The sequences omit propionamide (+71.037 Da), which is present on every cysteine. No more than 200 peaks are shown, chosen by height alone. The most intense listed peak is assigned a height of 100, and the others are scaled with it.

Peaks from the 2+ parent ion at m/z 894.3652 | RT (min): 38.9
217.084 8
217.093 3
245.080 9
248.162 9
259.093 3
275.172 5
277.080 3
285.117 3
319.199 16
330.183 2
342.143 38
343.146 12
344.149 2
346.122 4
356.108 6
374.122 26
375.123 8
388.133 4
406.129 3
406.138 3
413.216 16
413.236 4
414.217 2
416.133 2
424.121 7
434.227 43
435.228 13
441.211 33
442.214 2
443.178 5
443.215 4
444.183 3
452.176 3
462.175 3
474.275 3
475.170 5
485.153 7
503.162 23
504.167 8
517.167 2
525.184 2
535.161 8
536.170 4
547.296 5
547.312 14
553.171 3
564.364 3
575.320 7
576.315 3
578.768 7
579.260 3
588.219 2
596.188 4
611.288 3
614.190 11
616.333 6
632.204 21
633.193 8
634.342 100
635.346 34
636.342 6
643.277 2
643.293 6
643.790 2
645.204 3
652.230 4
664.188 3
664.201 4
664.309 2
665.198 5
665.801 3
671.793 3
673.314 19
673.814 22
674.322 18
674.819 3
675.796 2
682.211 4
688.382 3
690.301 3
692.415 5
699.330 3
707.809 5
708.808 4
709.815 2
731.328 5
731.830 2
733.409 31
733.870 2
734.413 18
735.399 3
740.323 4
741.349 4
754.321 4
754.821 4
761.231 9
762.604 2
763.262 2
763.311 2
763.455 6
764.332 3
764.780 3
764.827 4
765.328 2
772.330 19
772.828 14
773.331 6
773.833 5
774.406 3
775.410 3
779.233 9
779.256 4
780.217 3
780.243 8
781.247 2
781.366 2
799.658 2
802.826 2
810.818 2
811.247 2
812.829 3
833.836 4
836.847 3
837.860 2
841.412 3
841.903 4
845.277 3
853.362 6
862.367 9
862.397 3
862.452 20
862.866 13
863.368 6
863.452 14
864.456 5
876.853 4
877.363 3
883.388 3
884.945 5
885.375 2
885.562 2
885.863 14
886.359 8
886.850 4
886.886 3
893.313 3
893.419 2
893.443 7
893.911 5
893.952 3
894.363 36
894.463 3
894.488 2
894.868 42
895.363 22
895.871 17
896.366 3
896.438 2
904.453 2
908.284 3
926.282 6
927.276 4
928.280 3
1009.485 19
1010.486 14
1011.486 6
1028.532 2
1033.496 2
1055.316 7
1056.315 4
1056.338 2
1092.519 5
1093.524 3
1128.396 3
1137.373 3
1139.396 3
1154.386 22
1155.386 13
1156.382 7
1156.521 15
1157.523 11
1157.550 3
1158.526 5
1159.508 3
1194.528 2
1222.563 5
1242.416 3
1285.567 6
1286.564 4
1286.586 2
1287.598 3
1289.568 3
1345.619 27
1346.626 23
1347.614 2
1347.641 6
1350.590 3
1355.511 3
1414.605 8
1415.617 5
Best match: DEEEEM(ox)M(ox)EVSLDATK
Estimated confidence: very strong
Calculated monoisotopic mass: 1786.7125 Da
Bond coverage: 13 of 14
Source protein: Tenascin-R (TNR, Q92752)
Residues: 812-826
Fragment annotation:
634.34: y6
434.23: y4
894.87: parent^2 isotope
894.36: parent^2
635.35: y6 isotope
733.41: y7
374.12: b3
503.16: b4
895.36: parent^2 2nd isotope
1154.39: b9
632.20: b5
862.45: y8
772.33: y13^2
1009.49: y9
734.41: y7 isotope
895.87: parent^2 3rd isotope
319.20: y3
1156.52: y10
863.45: y8 isotope
547.31: y5
772.83: y13^2 isotope
1010.49: y9 isotope
885.86: parent-17^2
435.23: y4 isotope
862.87: parent-64^2 isotope
1155.39: b9 isotope
614.19: b5-18
1157.52: y10 isotope
862.37: parent-64^2
245.08: b2
779.23: b6
248.16: y2
761.23: b6-18
217.08: a2
504.17: b4 isotope
780.24: b6 isotope
375.12: b3 isotope
1414.61: y12
886.36: parent-17^2 isotope
1055.32: b8
424.12: internal EM(ox)M(ox)
485.15: b4-18
1156.38: b9 2nd isotope
578.77: y10^2
773.33: y13^2 2nd isotope
643.29: y11^2
356.11: b3-18
1011.49: y9 2nd isotope
863.37: parent-64^2 2nd isotope
616.33: y6-18
1285.57: y11
926.28: b7
773.83: y13^2 3rd isotope
1158.53: y10 2nd isotope
864.46: y8 2nd isotope
707.81: y12^2
1092.52: y10-64
475.17: a4
1415.62: y12 isotope
388.13: internal EEE
1056.32: b8 isotope
346.12: a3
1286.56: y11 isotope
611.29: y11-64^2
406.13: internal EEM(ox)
1093.52: y10-64 isotope
836.85: y14^2
259.09: internal EE
781.25: b6 2nd isotope
763.31: y13-18^2
643.79: y11^2 isotope
885.38: parent-18^2

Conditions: The sample is from Homo sapiens. Sample details: material: cerebral cortex; clinical group: chronic traumatic encephalopathy; extract: sarkosyl-insoluble fraction. The protein sample was treated with trypsin for digestion. For these measurements the instrument was timsTOF Pro.